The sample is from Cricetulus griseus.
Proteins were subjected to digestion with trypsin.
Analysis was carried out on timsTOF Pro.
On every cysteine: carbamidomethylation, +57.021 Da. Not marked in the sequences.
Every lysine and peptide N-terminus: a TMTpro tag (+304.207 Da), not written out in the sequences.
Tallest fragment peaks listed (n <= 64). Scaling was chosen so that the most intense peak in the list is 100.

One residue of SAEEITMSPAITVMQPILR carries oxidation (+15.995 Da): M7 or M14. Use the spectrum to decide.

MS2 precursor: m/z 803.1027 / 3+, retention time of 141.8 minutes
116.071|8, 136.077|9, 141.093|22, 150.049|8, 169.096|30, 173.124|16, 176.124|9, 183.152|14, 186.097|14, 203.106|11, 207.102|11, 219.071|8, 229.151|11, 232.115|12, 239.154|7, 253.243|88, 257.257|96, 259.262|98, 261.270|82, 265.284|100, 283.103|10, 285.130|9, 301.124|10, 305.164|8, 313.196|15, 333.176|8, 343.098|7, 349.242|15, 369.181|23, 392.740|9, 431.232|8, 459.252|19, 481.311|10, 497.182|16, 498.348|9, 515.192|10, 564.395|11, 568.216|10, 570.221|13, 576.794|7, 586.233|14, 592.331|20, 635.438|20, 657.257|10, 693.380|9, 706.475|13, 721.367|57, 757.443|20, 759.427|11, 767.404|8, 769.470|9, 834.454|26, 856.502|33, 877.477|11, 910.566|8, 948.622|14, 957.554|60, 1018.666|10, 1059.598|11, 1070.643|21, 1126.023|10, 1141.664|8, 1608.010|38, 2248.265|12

The answer is M7, corresponding to SAEEITM(ox)SPAITVMQPILR. y7 at 856.502, y8 at 957.554 and y9 at 1070.643 can be matched with the modification on M7, but not with it on M14.

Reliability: near certain, 99%
Matched peaks: 957.554 -> y8, 721.367 -> b4, 856.502 -> y7, 834.454 -> b5, 1070.643 -> y9, 757.443 -> y6, 592.331 -> b3, 481.311 -> y4-NH3, 498.348 -> y4, 1141.664 -> y10